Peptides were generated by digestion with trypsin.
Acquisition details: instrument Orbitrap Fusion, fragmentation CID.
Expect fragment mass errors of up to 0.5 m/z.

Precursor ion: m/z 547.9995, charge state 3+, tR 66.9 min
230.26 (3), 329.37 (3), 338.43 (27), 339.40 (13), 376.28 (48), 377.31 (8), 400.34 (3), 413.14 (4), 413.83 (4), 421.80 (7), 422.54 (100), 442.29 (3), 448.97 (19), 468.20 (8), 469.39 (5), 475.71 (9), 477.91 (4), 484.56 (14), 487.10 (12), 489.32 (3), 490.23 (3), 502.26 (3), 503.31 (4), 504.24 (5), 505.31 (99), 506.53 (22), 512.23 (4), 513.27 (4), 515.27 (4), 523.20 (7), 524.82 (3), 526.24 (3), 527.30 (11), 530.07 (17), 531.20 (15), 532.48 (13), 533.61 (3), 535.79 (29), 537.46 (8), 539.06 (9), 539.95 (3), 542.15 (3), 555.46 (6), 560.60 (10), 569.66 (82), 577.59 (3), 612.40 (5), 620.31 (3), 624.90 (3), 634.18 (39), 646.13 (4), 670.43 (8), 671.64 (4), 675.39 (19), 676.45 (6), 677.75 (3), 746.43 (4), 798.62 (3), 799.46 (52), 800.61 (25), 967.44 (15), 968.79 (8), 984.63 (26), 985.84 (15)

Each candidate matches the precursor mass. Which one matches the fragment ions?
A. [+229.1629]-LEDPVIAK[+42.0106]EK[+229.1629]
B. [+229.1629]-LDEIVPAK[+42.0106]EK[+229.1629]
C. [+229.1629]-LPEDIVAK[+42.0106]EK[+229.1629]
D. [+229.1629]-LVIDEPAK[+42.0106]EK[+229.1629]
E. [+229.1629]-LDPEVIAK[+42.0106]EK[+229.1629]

D - [+229.1629]-LVIDEPAK[+42.0106]EK[+229.1629].

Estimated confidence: 99%
Assignments: {"y5 2+": 422.54, "y2": 505.31, "b8 2+": 569.66, "b5": 799.46, "y1": 376.28, "b9 2+": 634.18, "y3 2+": 338.43, "b5 isotope": 800.61, "y3": 675.39, "b6 2+": 448.97, "b7": 967.44, "b7 2+": 484.56, "y6 2+": 487.10, "b3-H2O": 537.46, "b4": 670.43, "y1 isotope": 377.31, "b3": 555.46, "y3 isotope": 676.45, "y4": 746.43, "b2": 442.29, "b5 2+": 400.34}